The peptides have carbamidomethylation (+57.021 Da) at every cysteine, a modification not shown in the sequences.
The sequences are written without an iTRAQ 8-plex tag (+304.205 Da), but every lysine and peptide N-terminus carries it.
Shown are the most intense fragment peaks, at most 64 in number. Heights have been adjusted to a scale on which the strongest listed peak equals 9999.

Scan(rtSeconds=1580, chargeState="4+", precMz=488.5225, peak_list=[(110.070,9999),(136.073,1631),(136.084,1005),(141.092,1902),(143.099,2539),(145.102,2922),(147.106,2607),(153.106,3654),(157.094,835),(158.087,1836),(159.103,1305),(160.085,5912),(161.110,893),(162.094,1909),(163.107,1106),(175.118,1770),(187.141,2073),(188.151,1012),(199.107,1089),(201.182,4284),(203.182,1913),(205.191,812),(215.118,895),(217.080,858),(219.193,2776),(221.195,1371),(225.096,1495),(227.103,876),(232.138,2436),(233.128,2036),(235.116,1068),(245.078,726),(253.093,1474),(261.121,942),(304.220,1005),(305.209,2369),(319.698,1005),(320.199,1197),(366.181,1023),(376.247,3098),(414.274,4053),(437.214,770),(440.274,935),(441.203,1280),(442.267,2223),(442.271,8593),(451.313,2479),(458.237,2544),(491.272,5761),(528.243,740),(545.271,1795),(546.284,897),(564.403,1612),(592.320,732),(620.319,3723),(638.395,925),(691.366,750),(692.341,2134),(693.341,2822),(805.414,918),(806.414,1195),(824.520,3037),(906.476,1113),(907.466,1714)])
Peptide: ADEAALDHPYLK
ID confidence: near certain, 99%
Monoisotopic mass: 1950.0672 Da; Share of listed intensity explained: 25%; Cleavages seen: 7 of 11; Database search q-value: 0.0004; From protein: COMM domain-containing protein 3 (Commd3, Q63829); Residues the ladder does not order: A5-H8, P9-Y10
Annotated peaks: 110.07: imm. H, 136.07: imm. Y, 376.25: b1, 437.21: int(ALDH), 451.31: y1, 491.27: b2, 564.40: y2, 592.32: a3, 620.32: b3, 691.37: b4, 824.52: y4

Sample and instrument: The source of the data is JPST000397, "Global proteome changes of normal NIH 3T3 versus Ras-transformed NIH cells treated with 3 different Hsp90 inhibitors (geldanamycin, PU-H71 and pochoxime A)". The sample was sourced from Mus musculus. Sample conditions: material: cultured fibroblast cells; time: 24 h treatment; medium: DMEM with 10% fetal bovine serum; mixed in run: normal NIH-3T3 and Ras-transformed NIH-3T3 cells treated with vehicle (DMSO), geldanamycin, PU-H71 or pochoxime A. Proteolysis was carried out with trypsin. Instrument of acquisition: TripleTOF 5600.